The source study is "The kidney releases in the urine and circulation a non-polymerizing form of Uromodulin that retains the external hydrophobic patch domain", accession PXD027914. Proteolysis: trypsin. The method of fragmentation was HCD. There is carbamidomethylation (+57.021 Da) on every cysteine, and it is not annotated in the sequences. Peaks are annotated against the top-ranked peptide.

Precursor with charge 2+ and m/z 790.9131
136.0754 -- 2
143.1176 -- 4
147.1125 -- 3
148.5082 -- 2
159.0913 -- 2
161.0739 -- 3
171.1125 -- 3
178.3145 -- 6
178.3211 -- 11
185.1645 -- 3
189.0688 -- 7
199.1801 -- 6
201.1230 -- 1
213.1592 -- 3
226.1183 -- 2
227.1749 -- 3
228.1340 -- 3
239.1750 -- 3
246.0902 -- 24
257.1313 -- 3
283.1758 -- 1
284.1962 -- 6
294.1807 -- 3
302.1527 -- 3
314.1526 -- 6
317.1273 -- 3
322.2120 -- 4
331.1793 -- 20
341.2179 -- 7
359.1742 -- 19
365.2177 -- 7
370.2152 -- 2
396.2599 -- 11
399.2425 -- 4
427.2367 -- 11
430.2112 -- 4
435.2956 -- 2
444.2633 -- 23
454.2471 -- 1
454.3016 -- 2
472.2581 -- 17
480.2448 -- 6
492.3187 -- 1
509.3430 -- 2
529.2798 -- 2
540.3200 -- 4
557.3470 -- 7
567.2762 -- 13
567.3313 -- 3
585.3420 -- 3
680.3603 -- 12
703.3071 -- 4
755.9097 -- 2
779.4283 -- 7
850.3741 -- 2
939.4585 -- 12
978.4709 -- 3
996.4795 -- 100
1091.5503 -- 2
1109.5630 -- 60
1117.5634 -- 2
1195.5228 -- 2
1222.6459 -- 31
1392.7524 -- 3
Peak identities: 147.1125 (y1); 294.1807 (y2); 365.2177 (y3); 480.2448 (y4); 567.2762 (y5); 680.3603 (y6); 779.4283 (y7); 939.4585 (y8); 996.4795 (y9); 1109.5630 (y10); 1222.6459 (y11); 1392.7524 (y13); 189.0688 (b2); 246.0902 (b3); 359.1742 (b4); 472.2581 (b5); 585.3420 (b6); 978.4709 (y9-H2O); 1091.5503 (y10-H2O); 454.2471 (b5-H2O); 567.3313 (b6-H2O); 161.0739 (a2); 331.1793 (a4); 444.2633 (a5); 557.3470 (a6); 143.1176 (internal GL-CO); 171.1125 (internal GL); 185.1645 (internal VL-CO); 199.1801 (internal LL-CO); 201.1230 (internal LS); 213.1592 (internal VL); 227.1749 (internal LL); 284.1962 (internal GLL); 302.1527 (internal MGL); 317.1273 (internal GCV); 430.2112 (internal LGCV)
Sequence: GMGLLLGCVLSDAFK
Confidence: 50%
Lower-ranked matches: GMGLLIGCVLSDAFK, 50%
Mass alone cannot separate the I and L versions.
Precursor neutral mass: 1579.812 Da